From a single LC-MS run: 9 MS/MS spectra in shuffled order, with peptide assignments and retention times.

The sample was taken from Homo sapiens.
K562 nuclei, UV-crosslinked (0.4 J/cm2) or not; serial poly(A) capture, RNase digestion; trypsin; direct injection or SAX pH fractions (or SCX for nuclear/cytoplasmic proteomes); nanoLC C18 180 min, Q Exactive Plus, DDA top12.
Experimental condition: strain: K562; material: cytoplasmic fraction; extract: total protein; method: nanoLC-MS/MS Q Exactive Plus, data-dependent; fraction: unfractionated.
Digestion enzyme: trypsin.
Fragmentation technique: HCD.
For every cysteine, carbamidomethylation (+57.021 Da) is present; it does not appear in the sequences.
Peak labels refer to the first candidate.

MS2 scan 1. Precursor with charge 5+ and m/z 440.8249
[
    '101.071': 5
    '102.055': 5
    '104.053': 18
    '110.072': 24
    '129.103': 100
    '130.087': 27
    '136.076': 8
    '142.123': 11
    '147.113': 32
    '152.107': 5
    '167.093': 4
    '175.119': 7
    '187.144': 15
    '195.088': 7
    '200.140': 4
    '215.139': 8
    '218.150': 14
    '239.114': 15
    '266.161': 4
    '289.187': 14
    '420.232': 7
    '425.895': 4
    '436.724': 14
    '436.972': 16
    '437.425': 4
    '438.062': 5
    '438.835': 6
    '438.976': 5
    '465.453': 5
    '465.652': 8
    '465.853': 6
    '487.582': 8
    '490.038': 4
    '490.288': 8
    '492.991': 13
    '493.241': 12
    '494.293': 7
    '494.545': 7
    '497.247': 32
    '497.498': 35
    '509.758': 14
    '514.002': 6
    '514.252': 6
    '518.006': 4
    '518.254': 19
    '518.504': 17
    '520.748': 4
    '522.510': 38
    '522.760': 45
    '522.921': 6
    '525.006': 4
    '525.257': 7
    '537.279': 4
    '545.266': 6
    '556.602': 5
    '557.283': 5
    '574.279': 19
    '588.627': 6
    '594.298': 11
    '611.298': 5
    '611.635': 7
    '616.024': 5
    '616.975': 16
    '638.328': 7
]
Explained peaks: 147.113 (y1) | 218.150 (y2) | 289.187 (y3) | 420.232 (y4) | 509.758 (y9 2+) | 574.279 (y10 2+) | 638.328 (y11 2+) | 487.582 (y13 3+) | 616.975 (y16 3+) | 215.139 (b2) | 594.298 (b15 3+) | 129.103 (y1-H2O) | 130.087 (y1-NH3) | 200.140 (y2-H2O) | 187.144 (a2) | 101.071 (immonium Q) | 102.055 (immonium E) | 104.053 (immonium M) | 110.072 (immonium H)
Best hit: LTHKMEANKENREAQMAAK (confident)
RT: 18.9 min

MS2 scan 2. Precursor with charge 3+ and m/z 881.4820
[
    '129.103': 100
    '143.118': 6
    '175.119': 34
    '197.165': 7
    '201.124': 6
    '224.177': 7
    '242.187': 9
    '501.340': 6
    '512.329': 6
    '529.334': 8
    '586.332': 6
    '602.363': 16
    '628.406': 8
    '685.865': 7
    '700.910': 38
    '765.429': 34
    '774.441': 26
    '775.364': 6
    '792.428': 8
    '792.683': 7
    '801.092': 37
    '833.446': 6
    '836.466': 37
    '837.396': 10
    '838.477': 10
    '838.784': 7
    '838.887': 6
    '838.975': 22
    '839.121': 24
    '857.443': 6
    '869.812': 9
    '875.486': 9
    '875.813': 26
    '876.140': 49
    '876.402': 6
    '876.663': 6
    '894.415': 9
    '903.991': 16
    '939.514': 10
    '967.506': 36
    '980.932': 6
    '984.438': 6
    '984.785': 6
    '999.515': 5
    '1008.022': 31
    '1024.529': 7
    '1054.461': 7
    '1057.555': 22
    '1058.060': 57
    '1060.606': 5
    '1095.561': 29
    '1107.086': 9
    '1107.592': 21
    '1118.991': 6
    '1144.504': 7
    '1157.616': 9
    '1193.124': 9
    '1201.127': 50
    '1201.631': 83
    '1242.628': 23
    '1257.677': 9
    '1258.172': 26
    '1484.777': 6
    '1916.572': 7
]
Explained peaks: 175.119 (y1) | 602.363 (y5) | 765.429 (y6) | 836.466 (y7) | 967.506 (y8) | 1095.561 (y9) | 1242.628 (y10) | 685.865 (y11 2+) | 1484.777 (y12) | 792.428 (y13 2+) | 1008.022 (y17 2+) | 1057.555 (y18 2+) | 1107.086 (y19 2+) | 1157.616 (y20 2+) | 1201.127 (y21 2+) | 801.092 (y21 3+) | 1257.677 (y22 2+) | 838.784 (y22 3+) | 242.187 (b2) | 529.334 (b5) | 628.406 (b6) | 700.910 (b13 2+) | 774.441 (b14 2+) | 838.477 (b15 2+) | 903.991 (b16 2+) | 939.514 (b17 2+) | 999.515 (y17-NH3 2+) | 224.177 (b2-H2O) | 501.340 (a5) | 875.486 (prec-H2O 3+) | 875.813 (prec-NH3 3+) | 201.124 (int. IS) | 876.140 (prec-NH3 3+ 13C) | 1107.592 (y19 2+ 13C) | 1201.631 (y21 2+ 13C) | 1258.172 (y22 2+ 13C)
Best hit: KISTVVSSKEVNKFQMAYSNLLR (confident)
RT: 99.5 min

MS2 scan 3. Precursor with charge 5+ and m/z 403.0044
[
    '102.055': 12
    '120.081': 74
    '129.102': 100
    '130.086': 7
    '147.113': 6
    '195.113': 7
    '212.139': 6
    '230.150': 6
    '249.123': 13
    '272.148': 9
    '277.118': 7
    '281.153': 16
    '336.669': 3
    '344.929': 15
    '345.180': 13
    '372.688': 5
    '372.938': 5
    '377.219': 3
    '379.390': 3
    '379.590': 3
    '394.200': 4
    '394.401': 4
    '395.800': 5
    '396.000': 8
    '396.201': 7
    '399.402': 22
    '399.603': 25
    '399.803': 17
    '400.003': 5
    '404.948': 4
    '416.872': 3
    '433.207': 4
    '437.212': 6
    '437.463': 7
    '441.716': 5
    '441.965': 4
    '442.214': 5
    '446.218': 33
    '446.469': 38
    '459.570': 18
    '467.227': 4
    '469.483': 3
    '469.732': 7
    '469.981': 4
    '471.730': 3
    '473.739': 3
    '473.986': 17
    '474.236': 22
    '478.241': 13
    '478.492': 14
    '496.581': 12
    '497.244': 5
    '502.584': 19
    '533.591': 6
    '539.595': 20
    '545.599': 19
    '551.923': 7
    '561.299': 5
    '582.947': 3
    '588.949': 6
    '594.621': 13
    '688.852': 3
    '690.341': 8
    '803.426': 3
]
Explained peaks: 147.113 (y1) | 561.299 (y4) | 281.153 (y4 2+) | 690.341 (y5) | 803.426 (y6) | 688.852 (y10 2+) | 459.570 (y10 3+) | 502.584 (y11 3+) | 545.599 (y12 3+) | 594.621 (y13 3+) | 230.150 (b2) | 377.219 (b3) | 129.102 (y1-H2O) | 130.086 (y1-NH3) | 272.148 (y4-H2O 2+) | 336.669 (y5-H2O 2+) | 212.139 (b2-H2O) | 399.402 (prec-H2O 5+) | 399.603 (prec-NH3 5+) | 102.055 (immonium E) | 120.081 (immonium F) | 399.803 (prec-NH3 5+ 13C) | 400.003 (prec-NH3 5+ 13C2)
Best hit: TKFEECRKEIEEREK (confident)
RT: 21.5 min

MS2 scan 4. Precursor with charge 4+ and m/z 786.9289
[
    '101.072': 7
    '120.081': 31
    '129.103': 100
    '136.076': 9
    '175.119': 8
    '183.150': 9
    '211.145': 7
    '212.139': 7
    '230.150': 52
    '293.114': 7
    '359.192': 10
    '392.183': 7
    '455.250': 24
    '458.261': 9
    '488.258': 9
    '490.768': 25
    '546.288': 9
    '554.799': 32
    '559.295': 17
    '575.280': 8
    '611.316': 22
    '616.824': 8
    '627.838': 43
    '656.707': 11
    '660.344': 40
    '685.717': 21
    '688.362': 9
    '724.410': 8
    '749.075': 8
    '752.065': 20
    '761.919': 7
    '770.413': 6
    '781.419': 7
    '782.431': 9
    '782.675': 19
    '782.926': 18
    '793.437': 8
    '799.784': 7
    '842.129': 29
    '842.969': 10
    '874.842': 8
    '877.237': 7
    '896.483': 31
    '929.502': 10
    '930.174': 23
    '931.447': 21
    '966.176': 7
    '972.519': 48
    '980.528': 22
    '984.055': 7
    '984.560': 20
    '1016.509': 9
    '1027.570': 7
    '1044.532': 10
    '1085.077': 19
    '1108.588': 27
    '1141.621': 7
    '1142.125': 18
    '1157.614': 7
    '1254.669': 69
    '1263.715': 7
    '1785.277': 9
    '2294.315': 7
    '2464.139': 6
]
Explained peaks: 175.119 (y1) | 488.258 (y5) | 559.295 (y6) | 660.344 (y7) | 1016.509 (y10) | 793.437 (y15 2+) | 842.969 (y16 2+) | 984.055 (y19 2+) | 1027.570 (y20 2+) | 1085.077 (y21 2+) | 1141.621 (y22 2+) | 842.129 (y24 3+) | 896.483 (y25 3+) | 929.502 (y26 3+) | 972.519 (y27 3+) | 230.150 (b2) | 359.192 (b3) | 458.261 (b4) | 546.288 (b9 2+) | 212.139 (b2-H2O) | 782.431 (prec-H2O 4+) | 782.675 (prec-NH3 4+) | 392.183 (int. EVY) | 101.072 (immonium Q) | 136.076 (immonium Y) | 782.926 (prec-NH3 4+ 13C)
Best hit: TKEVYELLDSPGKVLLQSKDQITAGNAAR (confident)
RT: 113.5 min

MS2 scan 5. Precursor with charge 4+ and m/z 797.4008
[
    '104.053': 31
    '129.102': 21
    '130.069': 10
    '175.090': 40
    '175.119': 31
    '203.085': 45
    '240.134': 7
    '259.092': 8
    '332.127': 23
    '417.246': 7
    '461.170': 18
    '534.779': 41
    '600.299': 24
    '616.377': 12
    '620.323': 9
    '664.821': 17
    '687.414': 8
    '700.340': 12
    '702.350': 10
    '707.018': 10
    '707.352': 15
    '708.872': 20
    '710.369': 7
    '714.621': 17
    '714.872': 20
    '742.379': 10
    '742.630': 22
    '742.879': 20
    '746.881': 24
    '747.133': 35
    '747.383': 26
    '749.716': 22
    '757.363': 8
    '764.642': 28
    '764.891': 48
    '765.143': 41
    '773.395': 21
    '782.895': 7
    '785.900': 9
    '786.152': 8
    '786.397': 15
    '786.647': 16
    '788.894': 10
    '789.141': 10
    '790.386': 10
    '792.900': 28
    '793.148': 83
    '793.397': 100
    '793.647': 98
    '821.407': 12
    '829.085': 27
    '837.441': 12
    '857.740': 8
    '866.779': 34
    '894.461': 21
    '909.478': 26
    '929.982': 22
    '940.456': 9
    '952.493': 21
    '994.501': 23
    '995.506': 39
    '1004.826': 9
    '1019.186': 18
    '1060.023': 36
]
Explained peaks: 175.119 (y1) | 417.246 (y3) | 616.377 (y5) | 687.414 (y6) | 708.872 (y12 2+) | 773.395 (y13 2+) | 837.441 (y14 2+) | 894.461 (y15 2+) | 929.982 (y16 2+) | 620.323 (y16 3+) | 994.501 (y17 2+) | 1060.023 (y18 2+) | 707.018 (y18 3+) | 749.716 (y19 3+) | 829.085 (y21 3+) | 866.779 (y22 3+) | 909.478 (y23 3+) | 952.493 (y24 3+) | 714.621 (y24 4+) | 995.506 (y25 3+) | 746.881 (y25 4+) | 1019.186 (y26 3+) | 764.642 (y26 4+) | 203.085 (b2) | 332.127 (b3) | 461.170 (b4) | 702.350 (b6) | 940.456 (b8) | 534.779 (b9 2+) | 600.299 (b10 2+) | 664.821 (b11 2+) | 700.340 (b12 2+) | 757.363 (b13 2+) | 821.407 (b14 2+) | 790.386 (b20 3+) | 857.740 (b22 3+) | 1004.826 (b26 3+) | 175.090 (a2) | 792.900 (prec-H2O 4+) | 793.148 (prec-NH3 4+) | 259.092 (int. EE) | 104.053 (immonium M) | 707.352 (y18 3+ 13C) | 714.872 (y24 4+ 13C) | 747.133 (y25 4+ 13C) | 747.383 (y25 4+ 13C2) | 764.891 (y26 4+ 13C) | 765.143 (y26 4+ 13C2) | 793.397 (prec-NH3 4+ 13C) | 793.647 (prec-NH3 4+ 13C2)
Best hit: MAEEKLTHKMEANKENREAQMAAKLER (confident)
RT: 31.0 min

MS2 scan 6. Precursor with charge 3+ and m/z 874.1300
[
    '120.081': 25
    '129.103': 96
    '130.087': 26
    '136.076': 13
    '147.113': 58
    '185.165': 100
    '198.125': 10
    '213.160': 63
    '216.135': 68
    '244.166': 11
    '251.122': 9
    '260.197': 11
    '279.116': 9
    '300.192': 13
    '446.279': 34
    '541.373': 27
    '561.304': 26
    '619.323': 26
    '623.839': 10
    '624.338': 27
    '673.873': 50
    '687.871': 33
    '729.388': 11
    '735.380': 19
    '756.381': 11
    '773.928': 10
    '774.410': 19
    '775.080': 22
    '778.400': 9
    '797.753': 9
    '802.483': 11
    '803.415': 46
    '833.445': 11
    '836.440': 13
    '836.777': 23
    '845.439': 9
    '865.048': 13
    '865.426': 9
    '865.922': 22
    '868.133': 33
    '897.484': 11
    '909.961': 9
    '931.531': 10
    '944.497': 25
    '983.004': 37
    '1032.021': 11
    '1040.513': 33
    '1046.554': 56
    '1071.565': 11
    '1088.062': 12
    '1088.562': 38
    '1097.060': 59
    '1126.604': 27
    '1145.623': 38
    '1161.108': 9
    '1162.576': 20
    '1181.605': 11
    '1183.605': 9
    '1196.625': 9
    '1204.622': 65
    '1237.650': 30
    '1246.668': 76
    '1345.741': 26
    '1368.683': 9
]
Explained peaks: 147.113 (y1) | 260.197 (y2) | 446.279 (y3) | 561.304 (y4) | 802.483 (y6) | 931.531 (y7) | 1046.554 (y8) | 1145.623 (y9) | 1246.668 (y10) | 623.839 (y10 2+) | 1345.741 (y11) | 983.004 (y17 2+) | 1040.513 (y18 2+) | 1097.060 (y19 2+) | 1161.108 (y20 2+) | 774.410 (y20 3+) | 1204.622 (y21 2+) | 803.415 (y21 3+) | 213.160 (b2) | 300.192 (b3) | 541.373 (b5) | 1071.565 (b10) | 687.871 (b13 2+) | 845.439 (b16 2+) | 909.961 (b17 2+) | 1088.062 (b20 2+) | 1237.650 (b22 2+) | 129.103 (y1-H2O) | 130.087 (y1-NH3) | 729.388 (b14-H2O 2+) | 836.440 (b16-H2O 2+) | 185.165 (a2) | 868.133 (prec-H2O 3+) | 198.125 (int. SK-H2O) | 216.135 (int. SK) | 120.081 (immonium F)
Best hit: IVSKIDGDKDGFVTVDELKDWIK (probable)
RT: 129.3 min

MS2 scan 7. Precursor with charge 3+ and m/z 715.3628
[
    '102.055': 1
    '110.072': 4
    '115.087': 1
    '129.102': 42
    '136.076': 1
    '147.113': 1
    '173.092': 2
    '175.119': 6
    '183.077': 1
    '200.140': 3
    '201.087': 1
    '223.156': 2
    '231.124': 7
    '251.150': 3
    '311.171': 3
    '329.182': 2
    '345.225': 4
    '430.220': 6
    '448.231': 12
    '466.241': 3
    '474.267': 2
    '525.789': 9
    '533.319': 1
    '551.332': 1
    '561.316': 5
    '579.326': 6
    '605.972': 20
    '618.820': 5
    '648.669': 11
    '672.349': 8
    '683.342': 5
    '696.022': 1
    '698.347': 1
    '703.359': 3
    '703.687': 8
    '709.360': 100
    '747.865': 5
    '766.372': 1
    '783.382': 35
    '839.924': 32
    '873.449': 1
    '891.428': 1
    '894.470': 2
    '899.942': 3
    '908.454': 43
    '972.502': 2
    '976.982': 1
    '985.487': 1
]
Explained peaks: 175.119 (y1) | 345.225 (y3) | 474.267 (y4) | 766.372 (y6) | 894.470 (y7) | 525.789 (y8 2+) | 618.820 (y10 2+) | 683.342 (y11 2+) | 747.865 (y12 2+) | 783.382 (y13 2+) | 839.924 (y14 2+) | 605.972 (y15 3+) | 972.502 (y16 2+) | 648.669 (y16 3+) | 672.349 (y17 3+) | 201.087 (b2) | 329.182 (b3) | 466.241 (b4) | 579.326 (b5) | 908.454 (b8) | 985.487 (b17 2+) | 899.942 (y15-NH3 2+) | 183.077 (b2-H2O) | 311.171 (b3-H2O) | 448.231 (b4-H2O) | 561.316 (b5-H2O) | 891.428 (b8-NH3) | 102.055 (a1) | 173.092 (a2) | 551.332 (a5) | 709.360 (prec-H2O 3+) | 200.140 (int. AK) | 223.156 (int. HI-CO) | 251.150 (int. HI) | 110.072 (immonium H) | 136.076 (immonium Y)
Best hit: EAKHIAEEADRKYEEVAR (confident)
RT: 26.0 min

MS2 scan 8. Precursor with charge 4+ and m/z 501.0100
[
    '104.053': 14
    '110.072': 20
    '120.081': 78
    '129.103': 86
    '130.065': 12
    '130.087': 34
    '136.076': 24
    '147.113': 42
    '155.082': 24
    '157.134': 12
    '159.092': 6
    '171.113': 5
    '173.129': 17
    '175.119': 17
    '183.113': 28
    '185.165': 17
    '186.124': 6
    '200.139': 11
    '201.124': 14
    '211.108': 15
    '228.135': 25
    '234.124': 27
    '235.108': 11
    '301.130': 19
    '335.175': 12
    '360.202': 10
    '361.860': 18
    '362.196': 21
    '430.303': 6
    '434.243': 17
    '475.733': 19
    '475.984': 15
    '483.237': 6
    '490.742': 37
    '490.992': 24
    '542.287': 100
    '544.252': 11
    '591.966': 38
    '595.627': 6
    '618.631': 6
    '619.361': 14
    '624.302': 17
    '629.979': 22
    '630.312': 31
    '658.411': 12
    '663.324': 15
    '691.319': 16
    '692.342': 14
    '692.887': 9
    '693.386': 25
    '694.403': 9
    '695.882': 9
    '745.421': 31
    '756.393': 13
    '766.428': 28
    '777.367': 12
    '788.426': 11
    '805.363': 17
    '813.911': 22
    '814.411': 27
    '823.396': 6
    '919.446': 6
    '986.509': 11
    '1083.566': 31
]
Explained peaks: 147.113 (y1) | 335.175 (y3) | 434.243 (y4) | 619.361 (y6) | 766.428 (y7) | 986.509 (y9) | 1083.566 (y10) | 542.287 (y10 2+) | 361.860 (y10 3+) | 692.342 (y12 2+) | 756.393 (y13 2+) | 813.911 (y14 2+) | 591.966 (y15 3+) | 629.979 (y16 3+) | 228.135 (b2) | 129.103 (y1-H2O) | 130.087 (y1-NH3) | 211.108 (b2-NH3) | 919.446 (b16-NH3 2+) | 200.139 (a2) | 155.082 (int. PG) | 186.124 (int. GK) | 301.130 (int. YH) | 544.252 (int. DKYH) | 104.053 (immonium M) | 110.072 (immonium H) | 120.081 (immonium F) | 136.076 (immonium Y) | 362.196 (y10 3+ 13C) | 630.312 (y16 3+ 13C) | 814.411 (y14 2+ 13C)
Best hit: INFDKYHPGYFGKVGMK (probable)
RT: 69.0 min

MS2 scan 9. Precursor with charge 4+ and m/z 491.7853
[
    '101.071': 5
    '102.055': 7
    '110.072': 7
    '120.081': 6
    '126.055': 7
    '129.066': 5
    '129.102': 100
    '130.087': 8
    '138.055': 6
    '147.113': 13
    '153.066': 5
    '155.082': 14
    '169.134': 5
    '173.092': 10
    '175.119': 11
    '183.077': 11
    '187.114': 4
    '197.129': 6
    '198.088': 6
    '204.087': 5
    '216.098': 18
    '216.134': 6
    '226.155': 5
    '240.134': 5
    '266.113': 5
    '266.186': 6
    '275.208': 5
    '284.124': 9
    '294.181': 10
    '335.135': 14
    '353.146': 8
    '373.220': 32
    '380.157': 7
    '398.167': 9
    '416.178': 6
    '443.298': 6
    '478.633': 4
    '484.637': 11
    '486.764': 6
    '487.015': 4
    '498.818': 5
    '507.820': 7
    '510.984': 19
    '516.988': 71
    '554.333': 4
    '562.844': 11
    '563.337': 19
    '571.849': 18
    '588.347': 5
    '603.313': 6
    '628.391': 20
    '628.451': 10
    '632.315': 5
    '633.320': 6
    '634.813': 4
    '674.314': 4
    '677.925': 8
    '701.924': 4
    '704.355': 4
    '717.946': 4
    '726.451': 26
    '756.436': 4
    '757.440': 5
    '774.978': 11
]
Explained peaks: 147.113 (y1) | 275.208 (y2) | 628.451 (y5) | 443.298 (y7 2+) | 507.820 (y8 2+) | 571.849 (y9 2+) | 628.391 (y10 2+) | 677.925 (y11 2+) | 726.451 (y12 2+) | 484.637 (y12 3+) | 774.978 (y13 2+) | 516.988 (y13 3+) | 416.178 (b4) | 129.102 (y1-H2O) | 130.087 (y1-NH3) | 498.818 (y8-H2O 2+) | 562.844 (y9-H2O 2+) | 563.337 (y9-NH3 2+) | 183.077 (b2-H2O) | 284.124 (b3-H2O) | 398.167 (b4-H2O) | 102.055 (a1) | 173.092 (a2) | 169.134 (int. PV-CO) | 197.129 (int. PV) | 198.088 (int. TN-H2O) | 216.098 (int. TN) | 226.155 (int. KP) | 294.181 (int. PPV) | 101.071 (immonium Q)
Best hit: EATNPPVIQEEKPKKKK (confident)
RT: 19.2 min